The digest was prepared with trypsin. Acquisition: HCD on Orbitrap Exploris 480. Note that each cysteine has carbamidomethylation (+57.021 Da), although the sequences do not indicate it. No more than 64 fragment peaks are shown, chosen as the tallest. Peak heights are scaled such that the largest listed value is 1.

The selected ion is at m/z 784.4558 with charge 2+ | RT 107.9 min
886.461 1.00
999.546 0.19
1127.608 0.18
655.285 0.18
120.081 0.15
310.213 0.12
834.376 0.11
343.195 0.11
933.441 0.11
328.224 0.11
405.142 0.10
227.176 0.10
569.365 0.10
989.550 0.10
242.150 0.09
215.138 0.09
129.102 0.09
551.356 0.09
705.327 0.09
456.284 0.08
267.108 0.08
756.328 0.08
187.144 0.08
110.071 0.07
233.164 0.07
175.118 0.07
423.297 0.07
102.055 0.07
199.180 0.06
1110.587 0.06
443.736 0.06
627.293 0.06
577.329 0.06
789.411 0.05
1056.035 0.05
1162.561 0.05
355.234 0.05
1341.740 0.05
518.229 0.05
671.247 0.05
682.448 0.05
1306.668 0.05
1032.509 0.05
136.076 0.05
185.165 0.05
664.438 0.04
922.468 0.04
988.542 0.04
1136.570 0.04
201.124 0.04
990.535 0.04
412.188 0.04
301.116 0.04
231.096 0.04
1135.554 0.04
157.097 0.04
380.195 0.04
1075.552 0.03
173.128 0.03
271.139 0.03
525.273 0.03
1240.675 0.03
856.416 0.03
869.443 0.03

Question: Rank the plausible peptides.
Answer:
  IITIQLPPDTTLSR (99%)

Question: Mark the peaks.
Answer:
173.128 int. LS-CO
175.118 y1
187.144 int. IT-CO
199.180 a2
201.124 int. LS
215.138 int. IT
227.176 b2
242.150 int. IQ
310.213 b3-H2O
328.224 b3
343.195 int. TIQ
355.234 int. IQL
423.297 b4-H2O
443.736 y8++
456.284 int. ITIQ
551.356 b5-H2O
569.365 b5
577.329 y5
664.438 b6-H2O
682.448 b6
789.411 y7
869.443 y8-NH3
886.461 y8
999.546 y9
1110.587 y10-NH3
1127.608 y10
1240.675 y11
1341.740 y12

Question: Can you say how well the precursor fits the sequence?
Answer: Computed m/z 784.4563, giving -0.7 ppm error.